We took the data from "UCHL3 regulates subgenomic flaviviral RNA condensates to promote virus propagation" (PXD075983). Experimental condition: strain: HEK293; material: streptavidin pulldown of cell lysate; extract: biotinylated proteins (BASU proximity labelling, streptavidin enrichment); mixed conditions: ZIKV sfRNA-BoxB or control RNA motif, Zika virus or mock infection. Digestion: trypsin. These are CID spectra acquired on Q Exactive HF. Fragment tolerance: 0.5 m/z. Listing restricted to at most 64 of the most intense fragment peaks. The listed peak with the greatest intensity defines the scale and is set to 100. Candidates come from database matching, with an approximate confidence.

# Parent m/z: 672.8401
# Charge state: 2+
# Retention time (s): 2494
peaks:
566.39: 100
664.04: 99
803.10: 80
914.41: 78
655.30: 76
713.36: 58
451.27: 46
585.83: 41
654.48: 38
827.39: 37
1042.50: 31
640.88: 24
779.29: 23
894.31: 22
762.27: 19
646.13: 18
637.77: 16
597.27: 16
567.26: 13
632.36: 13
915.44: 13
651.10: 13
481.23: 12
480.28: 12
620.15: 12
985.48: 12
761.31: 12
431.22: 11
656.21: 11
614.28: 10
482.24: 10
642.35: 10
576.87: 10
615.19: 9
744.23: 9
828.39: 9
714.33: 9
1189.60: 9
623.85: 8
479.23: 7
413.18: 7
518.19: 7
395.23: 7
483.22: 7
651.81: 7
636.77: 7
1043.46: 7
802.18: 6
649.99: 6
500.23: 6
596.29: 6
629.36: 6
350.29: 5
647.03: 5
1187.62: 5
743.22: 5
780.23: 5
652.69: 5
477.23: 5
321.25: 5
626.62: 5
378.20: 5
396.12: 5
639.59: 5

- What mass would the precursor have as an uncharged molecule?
  Neutral mass = 2 × (m/z − 1.00728) = 1343.666 Da.

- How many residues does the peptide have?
  It has 10 residues.

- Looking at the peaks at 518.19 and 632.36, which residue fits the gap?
  Observed 114.17, residue mass 114.04, matched to asparagine (N).

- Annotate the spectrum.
  b(5)-H2O at 413.18, b(5) at 431.22, y(1) at 451.27, b(6)-H2O at 500.23, b(6) at 518.19, y(2) at 566.39, y(2) 13C at 567.26, y(8)-H2O++ at 576.87, y(8)++ at 585.83, b(7)-H2O at 614.28, y(9)++ at 629.36, b(7) at 632.36, parent-H2O++ at 664.04, y(3) at 713.36, y(3) 13C at 714.33, b(8)-H2O at 761.31, b(8)-NH3 at 762.27, b(8) at 779.29, b(8) 13C at 780.23, y(4) at 827.39, y(4) 13C at 828.39, b(9) at 894.31, y(5) at 914.41, y(5) 13C at 915.44, y(6) at 985.48, y(7) at 1042.50, y(7) 13C at 1043.46

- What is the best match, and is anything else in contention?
  SSQGASNFDK[+304.2071] (almost certain)

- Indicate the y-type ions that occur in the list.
  y1, y2, y3, y4, y5, y6, y7, y8 and y9.

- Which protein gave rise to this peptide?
  Wings apart-like protein homolog (WAPL, Q7Z5K2), residues 304 to 313.

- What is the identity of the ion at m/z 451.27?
  Ion: y(1). m/z: 451.27. Corresponds to the last residue (K), charge 1+.